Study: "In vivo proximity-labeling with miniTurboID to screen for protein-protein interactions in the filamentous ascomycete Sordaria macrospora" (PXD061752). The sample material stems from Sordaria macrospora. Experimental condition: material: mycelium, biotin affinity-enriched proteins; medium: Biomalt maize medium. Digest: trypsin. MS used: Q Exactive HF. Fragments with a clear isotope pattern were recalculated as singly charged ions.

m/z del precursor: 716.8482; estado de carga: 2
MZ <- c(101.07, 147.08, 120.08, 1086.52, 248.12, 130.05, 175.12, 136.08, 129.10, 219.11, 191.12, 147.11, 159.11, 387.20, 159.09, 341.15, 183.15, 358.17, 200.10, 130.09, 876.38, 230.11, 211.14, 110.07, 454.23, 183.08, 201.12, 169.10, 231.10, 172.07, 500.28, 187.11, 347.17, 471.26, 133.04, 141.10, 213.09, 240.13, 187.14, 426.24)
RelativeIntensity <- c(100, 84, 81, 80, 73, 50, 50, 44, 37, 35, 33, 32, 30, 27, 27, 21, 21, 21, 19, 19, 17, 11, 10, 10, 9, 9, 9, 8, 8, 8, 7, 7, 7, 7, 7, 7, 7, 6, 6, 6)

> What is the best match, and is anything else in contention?
FAQPLC(+57.02)SELPDR (very strong)

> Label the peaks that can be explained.
101.07 -> immonium Q; 120.08 -> immonium F; 1086.52 -> y9; 175.12 -> y1; 219.11 -> b2; 191.12 -> a2; 387.20 -> y3; 876.38 -> y7; 500.28 -> y4; 347.17 -> b3; 133.04 -> immonium C(cam)

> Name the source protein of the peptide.
CRAL-TRIO domain-containing protein (SMACR_03012, A0A8S8ZM19), residues 173 to 184.